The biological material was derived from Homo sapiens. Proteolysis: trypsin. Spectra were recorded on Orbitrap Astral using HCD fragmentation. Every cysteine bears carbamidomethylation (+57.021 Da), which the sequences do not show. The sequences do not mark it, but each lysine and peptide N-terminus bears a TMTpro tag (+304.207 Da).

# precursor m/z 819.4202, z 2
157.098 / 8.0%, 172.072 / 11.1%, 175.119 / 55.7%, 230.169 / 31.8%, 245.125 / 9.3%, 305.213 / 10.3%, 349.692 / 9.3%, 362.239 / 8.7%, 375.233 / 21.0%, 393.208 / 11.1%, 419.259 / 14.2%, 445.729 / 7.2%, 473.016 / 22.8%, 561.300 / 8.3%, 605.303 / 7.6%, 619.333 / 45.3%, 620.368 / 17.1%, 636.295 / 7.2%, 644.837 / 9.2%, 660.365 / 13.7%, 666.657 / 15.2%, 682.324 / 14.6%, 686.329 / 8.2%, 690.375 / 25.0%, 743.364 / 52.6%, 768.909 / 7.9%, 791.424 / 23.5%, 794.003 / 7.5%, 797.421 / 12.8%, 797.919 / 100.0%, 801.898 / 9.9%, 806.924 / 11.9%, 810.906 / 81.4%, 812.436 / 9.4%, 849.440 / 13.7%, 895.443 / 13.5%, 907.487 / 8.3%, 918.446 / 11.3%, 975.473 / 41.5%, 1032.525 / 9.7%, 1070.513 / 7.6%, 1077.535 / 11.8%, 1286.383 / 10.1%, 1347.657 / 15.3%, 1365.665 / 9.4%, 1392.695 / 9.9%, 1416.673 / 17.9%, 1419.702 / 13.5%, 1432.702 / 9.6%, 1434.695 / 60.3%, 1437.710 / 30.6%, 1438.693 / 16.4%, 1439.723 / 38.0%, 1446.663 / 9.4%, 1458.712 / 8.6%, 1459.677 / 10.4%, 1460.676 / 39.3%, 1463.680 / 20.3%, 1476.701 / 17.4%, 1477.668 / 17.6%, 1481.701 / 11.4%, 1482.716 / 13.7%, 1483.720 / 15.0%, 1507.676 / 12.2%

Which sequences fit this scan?
GGSR[Deamidated]GEEVGELSR, probability 90%

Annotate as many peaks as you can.
y1 at 175.12 | y3 at 375.23 | y5 at 561.30 | y6 at 660.37 | y8 at 918.45 | y9 at 975.47 | b1 at 362.24 | b2 at 419.26 | b6 at 849.44 | b8 at 1077.54 | y2-NH3 at 245.13 | p-NH3^2 at 810.91 | cleaved tag at 305.21

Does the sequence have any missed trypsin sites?
None.

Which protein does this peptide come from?
2',3'-cyclic-nucleotide 3'-phosphodiesterase (CNP, P09543), residues 357 to 369.